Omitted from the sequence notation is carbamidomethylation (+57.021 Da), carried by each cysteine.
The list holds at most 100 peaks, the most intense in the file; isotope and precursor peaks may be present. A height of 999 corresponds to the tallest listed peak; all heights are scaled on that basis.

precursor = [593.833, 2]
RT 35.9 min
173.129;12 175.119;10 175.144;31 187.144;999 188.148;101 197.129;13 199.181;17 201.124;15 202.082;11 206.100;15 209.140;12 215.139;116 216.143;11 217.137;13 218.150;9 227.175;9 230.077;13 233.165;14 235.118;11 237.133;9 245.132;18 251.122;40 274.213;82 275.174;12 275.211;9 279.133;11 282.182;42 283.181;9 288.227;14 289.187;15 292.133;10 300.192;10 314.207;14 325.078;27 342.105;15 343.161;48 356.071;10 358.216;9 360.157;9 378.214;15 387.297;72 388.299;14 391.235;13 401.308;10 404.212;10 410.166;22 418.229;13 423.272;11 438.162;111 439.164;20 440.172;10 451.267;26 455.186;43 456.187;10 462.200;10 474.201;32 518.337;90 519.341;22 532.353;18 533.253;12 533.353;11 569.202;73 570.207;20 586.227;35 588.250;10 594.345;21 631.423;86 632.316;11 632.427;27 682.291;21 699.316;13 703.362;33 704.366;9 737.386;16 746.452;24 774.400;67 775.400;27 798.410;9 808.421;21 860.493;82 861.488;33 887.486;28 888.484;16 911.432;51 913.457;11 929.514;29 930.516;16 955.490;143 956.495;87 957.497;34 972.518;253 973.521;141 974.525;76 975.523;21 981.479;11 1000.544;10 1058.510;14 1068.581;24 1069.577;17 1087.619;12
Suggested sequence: VSLLAAVDEAAK (prob. 90%)
Modifications: none; Molecular formula: C52H91N13O18; Calculated monoisotopic mass: 1185.6605 Da; Share of listed intensity explained: 7%; Order not shown by the fragments: V1-L3, A6-V7, A11-K12
Assignments:
* 201.124 = y2-NH3
* 218.150 = y2
* 282.182 = b3-H2O
* 289.187 = y3
* 300.192 = b3
* 418.229 = y4
* 533.253 = y5
* 703.362 = y7
* 704.366 = y7 isotope
* 774.400 = y8
* 775.400 = y8 isotope
* 887.486 = y9
* 888.484 = y9 isotope

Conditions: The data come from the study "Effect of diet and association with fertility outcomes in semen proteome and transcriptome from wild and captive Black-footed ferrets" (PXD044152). Taxonomy: Mustela nigripes. Semen pellets lysed in RIPA buffer with protease/phosphatase inhibitors; S-Trap tryptic digestion; C18 nanoLC (60 min) on Orbitrap Exploris 480, data-dependent top-30 HCD acquisition; label-free quantification with MSFragger/IonQuant. Conditions of this sample: material: semen (pooled by diet group); method: C18 nanoLC 60 min, Orbitrap Exploris 480, data-dependent acquisition. Digestion: trypsin.